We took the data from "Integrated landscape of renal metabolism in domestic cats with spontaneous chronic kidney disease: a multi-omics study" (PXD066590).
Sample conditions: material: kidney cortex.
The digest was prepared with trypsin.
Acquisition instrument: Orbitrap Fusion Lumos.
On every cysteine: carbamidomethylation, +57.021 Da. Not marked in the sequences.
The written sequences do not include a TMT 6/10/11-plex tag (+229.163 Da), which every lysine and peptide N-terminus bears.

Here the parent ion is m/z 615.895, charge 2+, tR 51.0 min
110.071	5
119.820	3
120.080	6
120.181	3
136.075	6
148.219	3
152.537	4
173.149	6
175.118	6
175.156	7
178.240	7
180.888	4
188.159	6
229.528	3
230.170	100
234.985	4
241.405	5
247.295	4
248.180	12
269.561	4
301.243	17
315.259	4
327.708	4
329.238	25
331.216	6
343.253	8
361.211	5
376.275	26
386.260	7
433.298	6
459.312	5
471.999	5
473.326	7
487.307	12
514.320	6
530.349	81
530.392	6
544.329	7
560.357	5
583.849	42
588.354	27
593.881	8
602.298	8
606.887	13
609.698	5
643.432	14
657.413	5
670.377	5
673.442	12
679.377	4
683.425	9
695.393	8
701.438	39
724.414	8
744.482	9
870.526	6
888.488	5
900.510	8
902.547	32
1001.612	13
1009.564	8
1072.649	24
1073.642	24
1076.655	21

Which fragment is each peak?
376.275 y1 +K
433.298 y2 +G
530.349 y3 +P
643.432 y4 +L
744.482 y5 +T
902.547 y7 +GT
329.238 b1 +V
386.260 b2 +G
487.307 b3 +T
588.354 b4 +T
701.438 b5 +L
683.425 b5-H2O
301.243 a1
459.312 a3
560.357 a4
673.442 a5
606.887 precursor-H2O²⁺
230.170 tag ion

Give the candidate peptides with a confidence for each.
1. VGTTLPGK, very high

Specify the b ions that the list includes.
b1, b2, b3, b4 and b5.